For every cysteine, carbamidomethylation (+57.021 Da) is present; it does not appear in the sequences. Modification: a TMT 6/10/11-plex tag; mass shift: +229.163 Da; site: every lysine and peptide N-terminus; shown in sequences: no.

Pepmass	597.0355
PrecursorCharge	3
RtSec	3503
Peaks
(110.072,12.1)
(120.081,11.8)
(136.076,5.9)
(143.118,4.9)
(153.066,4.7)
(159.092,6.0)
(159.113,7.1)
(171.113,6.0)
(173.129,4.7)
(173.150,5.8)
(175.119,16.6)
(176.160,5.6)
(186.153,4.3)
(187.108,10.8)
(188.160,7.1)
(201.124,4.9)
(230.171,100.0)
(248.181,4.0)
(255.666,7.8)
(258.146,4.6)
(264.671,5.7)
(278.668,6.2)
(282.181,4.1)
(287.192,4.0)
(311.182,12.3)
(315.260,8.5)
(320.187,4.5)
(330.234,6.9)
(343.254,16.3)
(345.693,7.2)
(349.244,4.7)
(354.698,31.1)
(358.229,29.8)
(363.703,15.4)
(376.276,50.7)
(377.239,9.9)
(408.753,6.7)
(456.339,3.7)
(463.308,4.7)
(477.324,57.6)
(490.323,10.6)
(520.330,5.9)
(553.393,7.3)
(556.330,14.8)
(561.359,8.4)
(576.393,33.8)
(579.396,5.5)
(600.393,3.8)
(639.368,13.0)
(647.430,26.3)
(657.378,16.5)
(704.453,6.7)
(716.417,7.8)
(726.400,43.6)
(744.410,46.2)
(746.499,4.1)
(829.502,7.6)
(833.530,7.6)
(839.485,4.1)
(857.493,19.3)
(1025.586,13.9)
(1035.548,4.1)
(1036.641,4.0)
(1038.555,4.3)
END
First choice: GAPTTSLVSVAVTK
Confidence: near certain
Modifications: only the fixed ones | Formula: C74[13C]8H143N17[15N]2O24 | Monoisotopic mass: 1788.0762 Da | Bond coverage: 12 of 13 | From protein: Alpha-aminoadipic semialdehyde dehydrogenase (Aldh7a1, Q9DBF1) | Location: 219-232 | Residues the ladder does not order: P3-T4
Peaks accounted for: tag ion 230.171; y2 477.324; y1 376.276; b6 744.410; b6-H2O 726.400; y3 576.393; b2 358.229; y4 647.430; b7 857.493; b5 657.378; b4 556.330; b9-H2O 1025.586; b5-H2O 639.368; internal VS 187.108; a6 716.417; y6 833.530; a7 829.502; internal VS-CO 159.113; a2 330.234; y6-NH3²⁺ 408.753; internal VA 171.113; internal VA-CO 143.118; internal SL 201.124; internal SL-CO 173.129; internal SVA 258.146; y5 746.499; b7-H2O 839.485; b1 287.192

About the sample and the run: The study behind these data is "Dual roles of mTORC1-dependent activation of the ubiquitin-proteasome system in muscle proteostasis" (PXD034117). The sample originates from Mus musculus. Sample conditions: material: skeletal muscle. The peptides come from proteins digested with trypsin. MS instrument: Q Exactive HF.